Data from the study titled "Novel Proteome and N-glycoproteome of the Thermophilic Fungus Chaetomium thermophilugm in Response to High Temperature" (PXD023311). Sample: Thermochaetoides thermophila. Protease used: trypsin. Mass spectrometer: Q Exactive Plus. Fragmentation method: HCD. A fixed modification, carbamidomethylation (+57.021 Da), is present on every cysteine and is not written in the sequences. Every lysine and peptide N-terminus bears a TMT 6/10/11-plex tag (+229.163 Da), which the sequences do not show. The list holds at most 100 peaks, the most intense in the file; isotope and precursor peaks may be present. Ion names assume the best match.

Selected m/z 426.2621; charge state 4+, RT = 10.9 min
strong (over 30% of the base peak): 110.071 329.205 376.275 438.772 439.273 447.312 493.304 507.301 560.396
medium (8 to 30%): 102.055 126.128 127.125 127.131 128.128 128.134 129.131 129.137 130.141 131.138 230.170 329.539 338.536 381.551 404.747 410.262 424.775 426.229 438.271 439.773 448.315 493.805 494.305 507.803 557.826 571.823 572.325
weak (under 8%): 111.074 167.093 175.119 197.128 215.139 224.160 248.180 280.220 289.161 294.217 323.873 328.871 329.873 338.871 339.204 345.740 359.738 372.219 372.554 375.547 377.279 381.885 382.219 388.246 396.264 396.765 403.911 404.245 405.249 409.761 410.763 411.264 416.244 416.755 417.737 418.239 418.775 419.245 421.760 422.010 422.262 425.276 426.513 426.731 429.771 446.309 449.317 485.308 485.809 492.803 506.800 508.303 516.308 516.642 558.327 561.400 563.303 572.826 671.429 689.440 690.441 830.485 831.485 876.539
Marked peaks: 376.275 -> y1; 447.312 -> y2; 224.160 -> y2(2+); 560.396 -> y3; 689.440 -> y4; 294.217 -> b1(2+); 359.738 -> b2(2+); 410.262 -> b3(2+); 876.539 -> b4; 438.772 -> b4(2+); 507.301 -> b5(2+); 338.536 -> b5(3+); 571.823 -> b6(2+); 381.551 -> b6(3+); 671.429 -> y4-H2O; 404.747 -> y5-H2O(2+); 429.771 -> b4-H2O(2+); 421.760 -> prec-H2O(4+); 422.010 -> prec-NH3(4+); 102.055 -> imm E; 110.071 -> imm H; 230.170 -> whole tag; 126.128 -> reporter ion; 127.125 -> reporter ion; 127.131 -> reporter ion; 128.128 -> reporter ion; 128.134 -> reporter ion; 129.131 -> reporter ion; 129.137 -> reporter ion; 130.141 -> reporter ion; 131.138 -> reporter ion; 111.074 -> imm H M+1; 338.871 -> b5(3+) M+1; 339.204 -> b5(3+) M+2; 377.279 -> y1 M+1; 381.885 -> b6(3+) M+1; 382.219 -> b6(3+) M+2; 405.249 -> y5-H2O(2+) M+1; 410.763 -> b3(2+) M+1; 411.264 -> b3(2+) M+2; 422.262 -> prec-NH3(4+) M+1; 439.273 -> b4(2+) M+1; 439.773 -> b4(2+) M+2; 448.315 -> y2 M+1; 449.317 -> y2 M+2; 507.803 -> b5(2+) M+1; 508.303 -> b5(2+) M+2; 561.400 -> y3 M+1; 572.325 -> b6(2+) M+1; 572.826 -> b6(2+) M+2; 690.441 -> y4 M+1
Possible peptides: {"KMTGHELAK": "firm"}
Modifications: only the fixed ones
Monoisotopic mass: 1701.0216 Da
Precursor mass error: -1.4 ppm
Bond coverage: 8 of 8
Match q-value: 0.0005
Protein match: fumarate reductase (NADH) (CTHT_0054940, G0SBV6)
Position in protein: 338-346
Protein's organism: Chaetomium thermophilum
Measured neutral mass: 1701.019 Da